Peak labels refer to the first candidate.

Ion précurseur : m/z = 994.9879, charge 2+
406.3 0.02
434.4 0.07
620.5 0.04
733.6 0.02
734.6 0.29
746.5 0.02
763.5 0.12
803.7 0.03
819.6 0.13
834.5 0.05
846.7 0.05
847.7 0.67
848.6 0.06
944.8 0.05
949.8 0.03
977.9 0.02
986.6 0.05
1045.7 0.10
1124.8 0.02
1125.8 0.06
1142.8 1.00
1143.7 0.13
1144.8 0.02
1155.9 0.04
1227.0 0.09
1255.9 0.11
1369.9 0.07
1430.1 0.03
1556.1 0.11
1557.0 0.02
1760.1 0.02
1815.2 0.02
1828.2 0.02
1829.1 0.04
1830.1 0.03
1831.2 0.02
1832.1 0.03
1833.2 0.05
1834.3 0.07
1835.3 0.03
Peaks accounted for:
- b1+, 434.4
- b2+, 620.5
- b3+, 734.6
- y6-NH3+, 746.5
- y6+, 763.5
- a4+, 819.6
- y7+, 834.5
- b4+, 847.7
- b4+ isotope, 848.6
- b5+, 944.8
- y9+, 1045.7
- y10-H2O+, 1124.8
- y10-NH3+, 1125.8
- y10+, 1142.8
- y10+ isotope, 1143.7
- b7+, 1155.9
- b8+, 1227.0
- y11+, 1255.9
- y12+, 1369.9
- y13+, 1556.1
- y13+ isotope, 1557.0
- b13+, 1815.2
Rank 1: [+304.2071]-EWNLPPNAPAC[+57.0215]MER (confidence 0.99)
Molecular formula: C80[13C]7H134N22[15N]2O25S2
Theoretical neutral mass: 1987.9569 Da
Matched intensity: 85%
From protein: Methylosome protein WDR77 (WDR77, Q9BQA1)
Precursor neutral mass: 1987.961 Da
Order taken from the database: P6-N7, P9-E13

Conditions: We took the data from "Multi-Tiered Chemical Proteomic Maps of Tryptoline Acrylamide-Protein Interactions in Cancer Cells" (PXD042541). Taxonomy: Homo sapiens. Conditions of this sample: strain: Ramos; material: cells. Proteolytic enzyme: trypsin. Fragmentation by CID. Fragment tolerance: 0.5 m/z.